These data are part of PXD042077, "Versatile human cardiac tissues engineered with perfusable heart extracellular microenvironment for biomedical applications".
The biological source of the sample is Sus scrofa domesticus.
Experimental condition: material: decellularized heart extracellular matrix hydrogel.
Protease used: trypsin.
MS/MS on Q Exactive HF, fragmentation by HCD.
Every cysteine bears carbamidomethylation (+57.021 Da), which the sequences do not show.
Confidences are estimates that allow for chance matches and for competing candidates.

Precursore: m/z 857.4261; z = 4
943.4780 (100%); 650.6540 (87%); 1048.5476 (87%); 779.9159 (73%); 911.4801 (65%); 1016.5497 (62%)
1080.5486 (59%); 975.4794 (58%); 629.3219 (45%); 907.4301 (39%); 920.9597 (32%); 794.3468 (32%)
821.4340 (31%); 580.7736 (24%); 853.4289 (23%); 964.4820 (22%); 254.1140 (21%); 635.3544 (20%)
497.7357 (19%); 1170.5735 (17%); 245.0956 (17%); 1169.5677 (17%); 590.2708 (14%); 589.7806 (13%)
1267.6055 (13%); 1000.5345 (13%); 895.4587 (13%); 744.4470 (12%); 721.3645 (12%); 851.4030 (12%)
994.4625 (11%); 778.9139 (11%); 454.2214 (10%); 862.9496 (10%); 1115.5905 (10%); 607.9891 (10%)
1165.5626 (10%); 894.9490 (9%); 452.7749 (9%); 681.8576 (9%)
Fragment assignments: 245.0956 -> int PM[Oxidation], 452.7749 -> y7++, 454.2214 -> b7++, 497.7357 -> b8++, 589.7806 -> b10-H2O++, 590.2708 -> b10-NH3++, 635.3544 -> y5, 650.6540 -> y16+++, 681.8576 -> y11++, 779.9159 -> y13++, 794.3468 -> b6, 821.4340 -> y14-CH4SO++, 853.4289 -> y14++, 907.4301 -> b7, 943.4780 -> y16-CH4SO++, 975.4794 -> y16++, 994.4625 -> b8, 1016.5497 -> y8-NH3, 1048.5476 -> y18-CH4SO++, 1080.5486 -> y18++, 1267.6055 -> b11
Putative peptide: NDKSYWLSTTAPLPM[Oxidation]M[Oxidation]PVAEEEIRPYISR
Match probability: 0.90
Alternative assignments: none
Elemental formula: C152H236N38O48S2 | Monoisotopic mass: 3425.6636 Da | Precursor error: +3.4 ppm | Share of listed intensity explained: 68% | Bond coverage: 10 of 28 | Neutral mass: 3425.675 Da | Stretches of unproven order: N1-W6, T9-A11, P12-L13, P14-M15, P17-V18, A19-E22, I23-R24, P25-R29